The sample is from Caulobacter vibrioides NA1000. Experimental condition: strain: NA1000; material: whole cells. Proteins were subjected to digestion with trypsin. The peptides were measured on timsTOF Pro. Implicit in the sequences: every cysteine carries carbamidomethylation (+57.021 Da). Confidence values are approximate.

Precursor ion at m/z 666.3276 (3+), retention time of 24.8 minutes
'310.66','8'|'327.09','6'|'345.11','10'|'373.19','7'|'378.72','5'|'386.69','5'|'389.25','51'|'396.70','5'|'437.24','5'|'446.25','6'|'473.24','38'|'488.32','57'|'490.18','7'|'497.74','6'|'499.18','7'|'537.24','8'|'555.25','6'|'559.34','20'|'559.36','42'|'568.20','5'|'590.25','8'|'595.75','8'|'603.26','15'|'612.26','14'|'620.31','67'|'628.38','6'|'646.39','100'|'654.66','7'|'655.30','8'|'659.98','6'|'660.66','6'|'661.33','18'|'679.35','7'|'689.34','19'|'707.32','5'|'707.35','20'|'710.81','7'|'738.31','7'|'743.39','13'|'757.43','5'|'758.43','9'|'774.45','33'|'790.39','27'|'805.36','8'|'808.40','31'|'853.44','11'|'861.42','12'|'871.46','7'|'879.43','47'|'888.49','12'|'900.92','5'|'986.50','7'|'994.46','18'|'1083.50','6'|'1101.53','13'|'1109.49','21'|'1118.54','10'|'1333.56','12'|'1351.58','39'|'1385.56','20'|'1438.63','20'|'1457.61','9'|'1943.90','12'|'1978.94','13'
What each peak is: 389.25: y3; 488.32: y4; 559.36: y5; 646.39: y6; 774.45: y7; 888.49: y8; 1118.54: y10; 689.34: y13++; 473.24: b4; 620.31: b5; 310.66: b5++; 707.35: b6; 808.40: b7; 879.43: b8; 994.46: b9; 497.74: b9++; 1109.49: b10; 555.25: b10++; 612.26: b11++; 1351.58: b12; 1438.63: b13; 628.38: y6-H2O; 757.43: y7-NH3; 378.72: y7-H2O++; 871.46: y8-NH3; 986.50: y9-NH3; 1101.53: y10-NH3; 790.39: b7-H2O; 861.42: b8-H2O; 603.26: b11-H2O++; 1333.56: b12-H2O; 710.81: b13-H2O++; 679.35: a6; 660.66: precursor-NH3+++
Top hit: RSQTFSTADDNQSAVTIR
Confidence: 99%
Next best: none in contention
Error: -0.0 ppm | Bonds covered: 12 of 17 | Protein: Chaperone protein DnaK (dnaK, P20442) | Residues: 417-434 | Species: Caulobacter vibrioides | Measured neutral mass: 1995.961 Da | Order taken from the database: R1-T4, T16-R18